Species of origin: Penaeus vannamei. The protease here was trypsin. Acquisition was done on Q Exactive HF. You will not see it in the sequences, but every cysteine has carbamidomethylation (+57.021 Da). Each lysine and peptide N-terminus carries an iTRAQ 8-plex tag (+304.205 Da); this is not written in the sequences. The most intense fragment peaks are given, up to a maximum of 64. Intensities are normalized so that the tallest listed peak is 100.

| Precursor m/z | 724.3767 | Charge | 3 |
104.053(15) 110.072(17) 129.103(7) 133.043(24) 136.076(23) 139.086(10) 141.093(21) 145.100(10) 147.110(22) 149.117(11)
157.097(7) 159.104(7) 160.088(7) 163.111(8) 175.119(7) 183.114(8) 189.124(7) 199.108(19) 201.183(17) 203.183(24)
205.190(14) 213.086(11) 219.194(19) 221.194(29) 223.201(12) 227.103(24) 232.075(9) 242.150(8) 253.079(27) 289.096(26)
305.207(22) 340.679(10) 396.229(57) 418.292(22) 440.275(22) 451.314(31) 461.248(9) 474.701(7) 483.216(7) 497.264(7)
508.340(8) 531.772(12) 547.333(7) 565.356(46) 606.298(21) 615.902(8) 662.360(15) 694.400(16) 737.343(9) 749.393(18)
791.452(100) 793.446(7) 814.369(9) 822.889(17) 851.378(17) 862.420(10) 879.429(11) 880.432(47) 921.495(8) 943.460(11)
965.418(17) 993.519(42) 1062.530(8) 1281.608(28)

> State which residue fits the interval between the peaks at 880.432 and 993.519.
For a gap of 113.087, the match is leucine or isoleucine (L/I), with residue mass 113.084.

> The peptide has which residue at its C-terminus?
Lysine (K)

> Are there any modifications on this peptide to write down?
No.

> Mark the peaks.
m/z 451.31: y1
m/z 508.34: y2
m/z 565.36: y3
m/z 694.40: y4
m/z 791.45: y5
m/z 396.23: y5^2
m/z 418.29: b1
m/z 547.33: b2
m/z 662.36: b3
m/z 749.39: b4
m/z 880.43: b5
m/z 993.52: b6
m/z 1281.61: b9
m/z 862.42: b5-H2O
m/z 129.10: internal GV-CO
m/z 157.10: internal GV
m/z 199.11: internal PE-CO
m/z 227.10: internal PE
m/z 232.08: internal CA
m/z 289.10: internal CAG
m/z 104.05: imm(M)
m/z 133.04: imm(C(cam))

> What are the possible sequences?
IEDSMICAGVPEGGK (high, 99%)

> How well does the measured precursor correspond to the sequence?
The m/z should be 724.3814 in theory, so the error is -6.5 ppm.

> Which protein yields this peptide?
Trypsin (C7M84_012957, A0A3R7M720), residues 198 to 212 (shared; other genes: 13).

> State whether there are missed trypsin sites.
No, none.